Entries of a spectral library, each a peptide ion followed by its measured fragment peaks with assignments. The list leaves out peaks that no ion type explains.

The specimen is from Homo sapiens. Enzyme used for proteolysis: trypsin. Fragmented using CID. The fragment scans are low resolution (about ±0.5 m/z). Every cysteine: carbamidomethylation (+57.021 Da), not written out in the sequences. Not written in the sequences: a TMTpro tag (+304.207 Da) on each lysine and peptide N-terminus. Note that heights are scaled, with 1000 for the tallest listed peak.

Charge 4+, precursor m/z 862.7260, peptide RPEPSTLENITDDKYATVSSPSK
[
m/z: 451.4; Int: 147 y(1)
m/z: 607.9; Int: 102 b(8)++
m/z: 635.6; Int: 1000 y(3)
m/z: 636.5; Int: 168 y(3) iso1
m/z: 665.1; Int: 242 b(9)++
m/z: 721.7; Int: 204 b(10)++
m/z: 722.6; Int: 367 y(4)
m/z: 736.1; Int: 289 b(14)+++
m/z: 790.5; Int: 550 b(15)+++
m/z: 809.7; Int: 448 y(5)
m/z: 810.6; Int: 110 y(5) iso1
m/z: 814.2; Int: 817 b(16)+++
m/z: 829.8; Int: 343 b(12)++
m/z: 838.8; Int: 294 y(10)++
m/z: 847.8; Int: 549 b(17)+++
m/z: 880.8; Int: 262 b(18)+++
m/z: 887.3; Int: 264 b(13)++ or y(11)-H2O++
m/z: 896.3; Int: 122 y(11)++
m/z: 908.8; Int: 129 y(6)
m/z: 909.9; Int: 677 b(19)+++
m/z: 939.0; Int: 656 b(20)+++
m/z: 1004.4; Int: 198 y(13)++
m/z: 1009.8; Int: 122 y(7)
m/z: 1103.6; Int: 113 b(14)++
]
Confidence: very high

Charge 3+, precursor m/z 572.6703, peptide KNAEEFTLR
[
m/z: 369.5; Int: 231 b(1)++
m/z: 426.5; Int: 202 b(2)++
m/z: 526.5; Int: 790 b(4)++
m/z: 536.5; Int: 446 y(4)
m/z: 567.0; Int: 753 p-H2O+++
m/z: 590.9; Int: 860 b(5)++
m/z: 664.5; Int: 701 b(6)++
m/z: 706.3; Int: 1000 b(7)-H2O++
m/z: 715.1; Int: 591 b(7)++
m/z: 771.8; Int: 465 b(8)++
]
Confidence: very high